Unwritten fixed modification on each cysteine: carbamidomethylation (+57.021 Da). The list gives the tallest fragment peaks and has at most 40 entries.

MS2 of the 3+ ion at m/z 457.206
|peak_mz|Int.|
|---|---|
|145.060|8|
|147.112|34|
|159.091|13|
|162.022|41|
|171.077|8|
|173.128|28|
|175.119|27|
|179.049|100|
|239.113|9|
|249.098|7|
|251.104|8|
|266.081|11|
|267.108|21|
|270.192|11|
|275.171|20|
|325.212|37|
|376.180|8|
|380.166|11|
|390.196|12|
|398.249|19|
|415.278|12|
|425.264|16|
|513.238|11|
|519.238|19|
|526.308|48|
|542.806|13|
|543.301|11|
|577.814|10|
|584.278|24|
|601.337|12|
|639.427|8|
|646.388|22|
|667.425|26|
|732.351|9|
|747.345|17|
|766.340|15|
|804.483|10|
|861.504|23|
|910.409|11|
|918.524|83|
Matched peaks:
| m/z | ion |
|---|---|
| 145.060 | b_2 |
| 147.112 | y_1 |
| 376.180 | y_3 |
| 513.238 | y_4 |
| 584.278 | y_5 |
| 747.345 | y_6 |
| 910.409 | y_7 |
Match: SGVTDYYAHNDK
Match confidence: fairly high
Next best: none in contention
Calculated mass: 1368.5946 Da
Explained intensity: 13%
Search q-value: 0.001
From protein: Probable methylcrotonoyl-CoA carboxylase beta chain, mitochondrial (mccc-2, P34385)
Specificity: one end was not made by the enzyme
Order not fixed by the main ion series: S1-G2, V3-D5, N10-D11

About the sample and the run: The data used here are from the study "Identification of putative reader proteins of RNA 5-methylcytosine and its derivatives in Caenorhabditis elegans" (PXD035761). Sample origin: Caenorhabditis elegans. Recorded for this sample: material: whole worm lysate, RNA bait pulldown; time: gravid adult; medium: NGM plates with E. coli HB101. The peptides come from proteins digested with trypsin. Data acquired on Q Exactive. Peaks come from MaxQuant's processed lists, in which most multiply charged fragments are given as 1+.